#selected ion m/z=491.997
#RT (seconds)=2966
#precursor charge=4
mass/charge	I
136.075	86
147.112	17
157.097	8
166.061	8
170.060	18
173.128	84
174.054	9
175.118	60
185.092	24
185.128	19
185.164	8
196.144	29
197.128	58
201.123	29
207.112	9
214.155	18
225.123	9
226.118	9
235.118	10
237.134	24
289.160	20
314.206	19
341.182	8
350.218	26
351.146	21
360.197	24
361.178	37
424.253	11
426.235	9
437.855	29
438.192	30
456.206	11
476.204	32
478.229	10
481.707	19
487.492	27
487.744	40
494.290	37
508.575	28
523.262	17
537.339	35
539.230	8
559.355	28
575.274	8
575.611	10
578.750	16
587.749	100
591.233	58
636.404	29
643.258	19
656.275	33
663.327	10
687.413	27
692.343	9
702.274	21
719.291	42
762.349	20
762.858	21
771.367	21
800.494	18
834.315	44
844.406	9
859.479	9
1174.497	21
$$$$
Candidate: QLSILVHPDKN(deam)QDDADR
ID confidence: probable
Mods: deamidation on N11
Calculated mass: 1963.9599 Da
Organism: Homo sapiens
Observed mass: 1963.959 Da
Residues the ladder does not order: Q1-L2, S3-I4, L5-V6, A15-D16
Fragment matches: 173.128 internal LS-CO, 175.118 y(1), 201.123 internal LS, 214.155 a(2), 225.123 b(2)-NH3, 235.118 internal HP, 237.134 internal VH, 314.206 internal LSI, 341.182 internal PDK, 350.218 internal LVH, 351.146 y(6)-H2O^2, 361.178 y(3), 424.253 b(4)-H2O, 437.855 y(11)^3, 438.192 y(11)^3 M+1, 456.206 internal PDKN(deam), 476.204 y(4), 481.707 y(8)^2, 487.492 p-H2O^4, 487.744 p-NH3^4, 508.575 y(13)^3, 537.339 b(5)-H2O, 539.230 y(9)^2, 575.274 y(15)^3, 575.611 y(15)^3 M+1, 578.750 y(10)-H2O^2, 587.749 y(10)^2, 591.233 y(5), 636.404 b(6)-H2O, 656.275 y(11)^2, 702.274 y(6)-NH3, 719.291 y(6), 762.349 y(13)^2, 762.858 y(13)^2 M+1, 834.315 y(7), 1174.497 y(10)

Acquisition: Taxonomy: Homo sapiens. Experimental condition: strain: K562; treatment: none (nuclear proteome); extract: nuclear extract, FASP digest; method: label-free, SAX fractionation; fraction: SAX pH 5. Protease used: trypsin. MS/MS fragmentation: HCD.